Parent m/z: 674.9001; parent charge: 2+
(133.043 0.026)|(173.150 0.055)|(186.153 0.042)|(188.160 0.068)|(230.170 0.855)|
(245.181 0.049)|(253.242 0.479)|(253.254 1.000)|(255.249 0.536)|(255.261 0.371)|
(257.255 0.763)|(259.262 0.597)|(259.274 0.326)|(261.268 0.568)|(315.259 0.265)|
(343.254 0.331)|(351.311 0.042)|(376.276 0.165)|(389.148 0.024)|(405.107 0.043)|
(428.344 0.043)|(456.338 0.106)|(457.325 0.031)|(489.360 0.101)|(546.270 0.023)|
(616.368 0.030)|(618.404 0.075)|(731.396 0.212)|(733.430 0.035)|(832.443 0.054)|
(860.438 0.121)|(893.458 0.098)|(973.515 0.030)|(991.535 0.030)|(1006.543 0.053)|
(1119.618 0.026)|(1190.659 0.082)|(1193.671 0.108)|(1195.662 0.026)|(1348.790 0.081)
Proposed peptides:
1) (+229.16)-LIC(+57.02)DELK(+229.16) [0.98]
Calculated mass: 1347.7838 Da
Order not fixed by the main ion series: none
Annotated peaks: 133.043 imm C(cam), 230.170 intact tag, 315.259 a1, 343.254 b1, 376.276 y1, 389.148 int. IC(+57.02)D, 405.107 int. C(+57.02)DE, 428.344 a2, 456.338 b2, 489.360 y2, 616.368 b3, 618.404 y3, 731.396 b4, 733.430 y4, 832.443 a5, 860.438 b5, 893.458 y5, 973.515 b6, 1006.543 y6, 1348.790 prec

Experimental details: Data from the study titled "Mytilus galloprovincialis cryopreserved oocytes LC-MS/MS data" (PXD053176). This one is from Mytilus galloprovincialis. The sample: material: oocytes; multiplexed conditions: seawater control, DMSO 1.5 M, ethylene glycol 1.5 M, each cryoprotectant with flash freezing or monitored slow freezing; fraction: 4. Peptides were produced with trypsin as the protease. The peptides were measured on LTQ Orbitrap Elite.